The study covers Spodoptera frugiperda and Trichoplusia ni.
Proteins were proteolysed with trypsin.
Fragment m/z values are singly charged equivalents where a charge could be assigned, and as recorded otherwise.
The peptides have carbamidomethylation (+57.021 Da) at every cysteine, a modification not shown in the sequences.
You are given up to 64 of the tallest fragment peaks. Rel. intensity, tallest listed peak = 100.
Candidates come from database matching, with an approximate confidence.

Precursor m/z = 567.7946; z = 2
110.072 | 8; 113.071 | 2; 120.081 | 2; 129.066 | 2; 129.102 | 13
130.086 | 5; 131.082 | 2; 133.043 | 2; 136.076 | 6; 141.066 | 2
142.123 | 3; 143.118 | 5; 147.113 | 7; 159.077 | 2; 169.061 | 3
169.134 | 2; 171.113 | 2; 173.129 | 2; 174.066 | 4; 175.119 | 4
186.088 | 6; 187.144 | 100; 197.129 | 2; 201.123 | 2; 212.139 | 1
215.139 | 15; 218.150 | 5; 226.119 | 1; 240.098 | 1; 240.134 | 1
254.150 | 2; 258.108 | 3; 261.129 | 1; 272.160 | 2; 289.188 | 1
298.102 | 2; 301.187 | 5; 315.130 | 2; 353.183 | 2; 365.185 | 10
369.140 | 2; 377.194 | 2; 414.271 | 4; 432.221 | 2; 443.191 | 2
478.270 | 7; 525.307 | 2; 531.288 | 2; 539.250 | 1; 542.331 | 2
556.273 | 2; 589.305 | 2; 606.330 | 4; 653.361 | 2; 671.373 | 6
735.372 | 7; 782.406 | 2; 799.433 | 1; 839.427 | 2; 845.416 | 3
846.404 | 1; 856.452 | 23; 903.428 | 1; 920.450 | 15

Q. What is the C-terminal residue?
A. Lysine (K)

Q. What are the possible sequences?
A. {"TLGQEQLM(ox)AK": "secure"}

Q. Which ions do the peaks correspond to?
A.
129.102  y1-H2O
130.086  y1-NH3
143.118  int(LG-CO)
147.113  y1
171.113  int(LG)
186.088  int(GQ)
187.144  a2
197.129  b2-H2O
201.123  y2-NH3
215.139  b2
218.150  y2
240.098  int(QE-H2O)
254.150  b3-H2O
258.108  int(QE)
261.129  int(LM(ox))
272.160  b3
301.187  y3-CH4SO
315.130  int(GQE)
365.185  y3
414.271  y4-CH4SO
432.221  y7 2+
443.191  int(GQEQ)
478.270  y4
542.331  y5-CH4SO
589.305  y5-NH3
606.330  y5
671.373  y6-CH4SO
735.372  y6
799.433  y7-CH4SO
845.416  y7-H2O
846.404  y7-NH3
856.452  y8-CH4SO
903.428  y8-NH3
920.450  y8

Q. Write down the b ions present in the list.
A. b2 and b3.

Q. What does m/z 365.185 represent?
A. The ion observed at m/z 365.185 is y3. It represents the last 3 residues (MAK), charge 1+.

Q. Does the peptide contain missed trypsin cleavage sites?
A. Count: 0.